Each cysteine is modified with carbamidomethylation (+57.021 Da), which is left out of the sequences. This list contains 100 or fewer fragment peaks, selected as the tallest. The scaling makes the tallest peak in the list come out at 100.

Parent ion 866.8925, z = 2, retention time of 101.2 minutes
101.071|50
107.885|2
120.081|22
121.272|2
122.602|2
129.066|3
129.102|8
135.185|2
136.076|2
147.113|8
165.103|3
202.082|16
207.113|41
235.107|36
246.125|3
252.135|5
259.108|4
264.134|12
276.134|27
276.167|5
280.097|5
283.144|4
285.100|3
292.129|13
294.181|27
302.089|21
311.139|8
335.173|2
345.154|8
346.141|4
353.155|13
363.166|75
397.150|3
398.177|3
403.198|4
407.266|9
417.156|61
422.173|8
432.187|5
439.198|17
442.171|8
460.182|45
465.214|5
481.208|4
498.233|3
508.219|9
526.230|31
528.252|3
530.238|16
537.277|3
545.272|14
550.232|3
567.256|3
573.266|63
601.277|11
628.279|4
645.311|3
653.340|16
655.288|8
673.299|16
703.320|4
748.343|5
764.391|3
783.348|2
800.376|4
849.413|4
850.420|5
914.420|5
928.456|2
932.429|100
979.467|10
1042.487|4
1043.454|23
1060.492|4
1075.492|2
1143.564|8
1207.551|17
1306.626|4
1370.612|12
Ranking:
* SFQYFQPSFAIHM[+15.9949]N - 99%
Formula: C81H109N19O22S
Calculated mass: 1731.7715 Da
Error: -0.6 ppm
Intensity explained: 69%
Observed mass: 1731.770 Da
Order not shown by the fragments: S1-F2, P7-S8, M13-N14
Peak annotations: {"932.429": "y8", "363.166": "b3", "417.156": "y3", "101.071": "imm(Q)", "207.113": "a2", "235.107": "b2", "526.230": "b4", "276.134": "int(FQ)", "1043.454": "y9-17", "120.081": "imm(F)", "1207.551": "y10", "439.198": "int(FQY)", "673.299": "b5", "653.340": "int(PSFAIH)", "530.238": "y4", "292.129": "int(QY)", "353.155": "y3-64", "264.134": "int(QY-28)", "1370.612": "y11", "601.277": "y5", "508.219": "b4-18", "311.139": "int(YF)", "655.288": "b5-18", "1143.564": "y10-64", "345.154": "b3-18", "748.343": "y6", "914.420": "y8-18", "280.097": "y2", "1042.487": "y9-18", "1306.626": "y11-64", "403.198": "int(PSFA)", "283.144": "int(YF-28)", "346.141": "b3-17", "1060.492": "y9", "285.100": "int(HM[+15.9949])", "498.233": "a4", "567.256": "int(QYFQ)", "537.277": "y5-64", "783.348": "b6-18", "335.173": "a3", "136.076": "imm(Y)"}

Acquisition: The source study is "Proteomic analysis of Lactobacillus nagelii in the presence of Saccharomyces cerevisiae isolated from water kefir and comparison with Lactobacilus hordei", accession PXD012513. Label-free proteomics of water kefir lactic acid bacteria (Lactobacillus nagelii and Lactobacillus hordei) grown alone or in co-culture with Saccharomyces cerevisiae, to predict metabolic exchange between bacteria and yeast. Cultures were grown in water kefir medium for 10 h in triplicate; this dataset holds a single-culture L. hordei run. Conditions of this sample: organism: Liquorilactobacillus hordei; strain: TMW 1.1822; material: whole culture cells; treatment: none (single culture); time: 10 hour; medium: water kefir medium. The digestion used trypsin. Fragmentation by HCD; spectra measured on Q Exactive HF.